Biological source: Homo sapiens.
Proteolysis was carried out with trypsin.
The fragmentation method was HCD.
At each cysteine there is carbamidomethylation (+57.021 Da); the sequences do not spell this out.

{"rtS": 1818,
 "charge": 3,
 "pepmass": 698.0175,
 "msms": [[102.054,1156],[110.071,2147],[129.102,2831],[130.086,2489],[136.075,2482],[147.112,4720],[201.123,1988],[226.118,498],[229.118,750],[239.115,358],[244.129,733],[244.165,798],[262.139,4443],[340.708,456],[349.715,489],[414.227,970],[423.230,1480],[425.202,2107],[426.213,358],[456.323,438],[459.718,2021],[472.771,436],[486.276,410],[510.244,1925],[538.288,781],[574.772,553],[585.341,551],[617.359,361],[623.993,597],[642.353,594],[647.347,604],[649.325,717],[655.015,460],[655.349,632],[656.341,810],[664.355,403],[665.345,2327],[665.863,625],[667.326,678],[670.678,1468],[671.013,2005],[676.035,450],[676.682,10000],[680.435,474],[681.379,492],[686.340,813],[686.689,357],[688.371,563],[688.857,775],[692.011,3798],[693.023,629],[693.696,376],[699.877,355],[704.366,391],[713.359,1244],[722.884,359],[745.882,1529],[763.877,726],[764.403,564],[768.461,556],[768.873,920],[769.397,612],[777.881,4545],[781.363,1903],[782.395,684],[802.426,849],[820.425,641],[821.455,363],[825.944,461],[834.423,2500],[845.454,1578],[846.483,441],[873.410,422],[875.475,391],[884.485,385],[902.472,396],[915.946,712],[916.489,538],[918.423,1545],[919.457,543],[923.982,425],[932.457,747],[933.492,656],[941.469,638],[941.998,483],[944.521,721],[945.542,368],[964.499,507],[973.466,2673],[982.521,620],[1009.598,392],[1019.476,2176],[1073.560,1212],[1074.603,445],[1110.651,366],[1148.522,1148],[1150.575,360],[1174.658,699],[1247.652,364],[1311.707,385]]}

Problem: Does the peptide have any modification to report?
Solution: Yes, it carries oxidation on M7.

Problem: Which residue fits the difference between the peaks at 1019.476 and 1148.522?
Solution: Observed 129.046, residue mass 129.043, matched to glutamate (E).

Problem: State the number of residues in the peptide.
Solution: Residues: 17.

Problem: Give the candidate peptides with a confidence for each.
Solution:
  EVTRVLM(ox)VETHNEIYDK: 0.99

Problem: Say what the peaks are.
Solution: 147.112 y1 | 262.139 y2 | 425.202 y3 | 538.288 y4 | 667.326 y5 | 781.363 y6 | 918.423 y7 | 459.718 y7^2+ | 1019.476 y8 | 510.244 y8^2+ | 1148.522 y9 | 574.772 y9^2+ | 932.457 y15^2+ | 229.118 b2 | 585.341 b5 | 349.715 b6^2+ | 845.454 b7 | 423.230 b7^2+ | 944.521 b8 | 472.771 b8^2+ | 1073.560 b9 | 656.341 b11^2+ | 713.359 b12^2+ | 777.881 b13^2+ | 834.423 b14^2+ | 915.946 b15^2+ | 973.466 b16^2+ | 129.102 y1-H2O | 130.086 y1-NH3 | 244.129 y2-H2O | 649.325 y5-H2O | 340.708 b6-H2O^2+ | 414.227 b7-H2O^2+ | 704.366 b12-H2O^2+ | 768.873 b13-H2O^2+ | 102.054 a1 | 201.123 a2 | 676.682 prec-CH4SO^3+ | 692.011 prec-H2O^3+ | 239.115 internal TH | 110.071 Imm-H | 136.075 Imm-Y

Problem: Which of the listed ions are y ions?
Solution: y1, y2, y3, y4, y5, y6, y7, y8, y9 and y15.

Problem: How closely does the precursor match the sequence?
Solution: theoretical_mz=698.0175; error=0.0 ppm.

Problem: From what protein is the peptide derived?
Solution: Transforming growth factor beta-1 proprotein (TGFB1, P01137), residues 107 to 123.

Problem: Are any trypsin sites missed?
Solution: Missed cleavage count: 1; located after R4.